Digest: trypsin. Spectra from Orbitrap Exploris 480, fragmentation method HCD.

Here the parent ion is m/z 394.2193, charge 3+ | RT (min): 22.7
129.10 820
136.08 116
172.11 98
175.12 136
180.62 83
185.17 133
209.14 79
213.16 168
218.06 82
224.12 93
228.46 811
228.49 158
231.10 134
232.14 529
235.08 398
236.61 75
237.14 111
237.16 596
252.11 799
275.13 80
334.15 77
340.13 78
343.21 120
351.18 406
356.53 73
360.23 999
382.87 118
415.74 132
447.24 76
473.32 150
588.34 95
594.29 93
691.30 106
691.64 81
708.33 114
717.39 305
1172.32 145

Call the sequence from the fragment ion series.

The neutral mass of the precursor (m/z 394.2193, 3+) is 1179.636 Da.

With water plus a proton (19.018) as the starting point, the y ladder from the C-terminus reads:
y1 175.12: +156.10 = R
y2 232.14: +57.02 = G
y3 360.23: +128.09 = K
y4 473.32: +113.09 = L/I
y5 588.34: +115.02 = D
y6 717.39: +129.05 = E
Last y ion to MH+: 463.25 = a stretch that the mass alone does not identify

b fragments, read from the N-terminus, starting with one proton (1.007):
b2 252.11: +251.10 = a gap that fits H + N (order open)
b3 351.18: +99.07 = V
b? 708.33: +357.15 = a stretch that the mass alone does not identify

From b 351.18, y 717.39 and the neutral mass: 113.08 = L/I

Result: [251.10 Da]VLEDLKGR, incomplete where a mass is shown. L = Leu or Ile.

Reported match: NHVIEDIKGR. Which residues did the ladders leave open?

251.10 = NH (calculated 251.102)
Peptide mass: 1179.636 Da (calculated).

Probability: 99%
Fragment annotation:
m/z 172.11: y3-NH3^2+
m/z 175.12: y1
m/z 180.62: y3^2+
m/z 185.17: int. VI-CO
m/z 209.14: int. HV-CO
m/z 213.16: int. VI
m/z 224.12: a2
m/z 232.14: y2
m/z 235.08: b2-NH3
m/z 237.14: int. HV
m/z 237.16: y4^2+
m/z 252.11: b2
m/z 334.15: b3-NH3
m/z 343.21: y3-NH3
m/z 351.18: b3
m/z 360.23: y3
m/z 415.74: y7^2+
m/z 473.32: y4
m/z 588.34: y5
m/z 691.30: b6-NH3
m/z 708.33: b6
m/z 717.39: y6